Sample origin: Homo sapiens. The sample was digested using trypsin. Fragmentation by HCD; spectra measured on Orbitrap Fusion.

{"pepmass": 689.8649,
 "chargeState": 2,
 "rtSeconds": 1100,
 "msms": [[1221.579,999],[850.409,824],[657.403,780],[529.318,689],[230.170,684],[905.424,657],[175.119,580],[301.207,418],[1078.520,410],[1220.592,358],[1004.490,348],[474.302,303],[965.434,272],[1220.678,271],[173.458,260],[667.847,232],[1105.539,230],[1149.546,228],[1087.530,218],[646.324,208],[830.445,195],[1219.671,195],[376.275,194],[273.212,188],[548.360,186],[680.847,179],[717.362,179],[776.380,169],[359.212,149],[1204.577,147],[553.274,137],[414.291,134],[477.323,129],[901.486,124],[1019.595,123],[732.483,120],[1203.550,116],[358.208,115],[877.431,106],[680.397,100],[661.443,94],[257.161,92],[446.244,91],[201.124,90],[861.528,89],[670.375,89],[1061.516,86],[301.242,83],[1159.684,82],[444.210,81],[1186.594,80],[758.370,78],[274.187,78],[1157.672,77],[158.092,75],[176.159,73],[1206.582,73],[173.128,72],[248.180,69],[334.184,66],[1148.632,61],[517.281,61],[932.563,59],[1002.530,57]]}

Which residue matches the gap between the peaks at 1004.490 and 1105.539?
A difference of 101.049 is observed; it matches threonine (T), residue mass 101.048.

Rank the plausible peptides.
(tmt)-ALDC(cam)SEVTVR
How sure: 0.99

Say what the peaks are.
175.12 [y1] | 274.19 [y2] | 474.30 [y4] | 850.41 [y7] | 965.43 [y8] | 1078.52 [y9] | 301.21 [b1] | 414.29 [b2] | 529.32 [b3] | 776.38 [b5] | 905.42 [b6] | 1004.49 [b7] | 1105.54 [b8] | 158.09 [y1-17] | 257.16 [y2-17] | 358.21 [y3-17] | 758.37 [b5-18] | 1087.53 [b8-18] | 1186.59 [b9-18] | 273.21 [a1] | 877.43 [a6] | 173.13 [int(VT-28)] | 201.12 [int(VT)] | 230.17 [cleaved tag]
Probable second peptide in the scan: (tmt)-ESAEALATK(tmt) [z=2] - 376.28 [y1] | 446.24 [b2] | 477.32 [y2] | 517.28 [b3] | 548.36 [y3] | 646.32 [b4] | 661.44 [y4] | 717.36 [b5] | 732.48 [y5] | 830.45 [b6] | 861.53 [y6] | 901.49 [b7] | 932.56 [y7] | 1002.53 [b8] | 1019.60 [y8]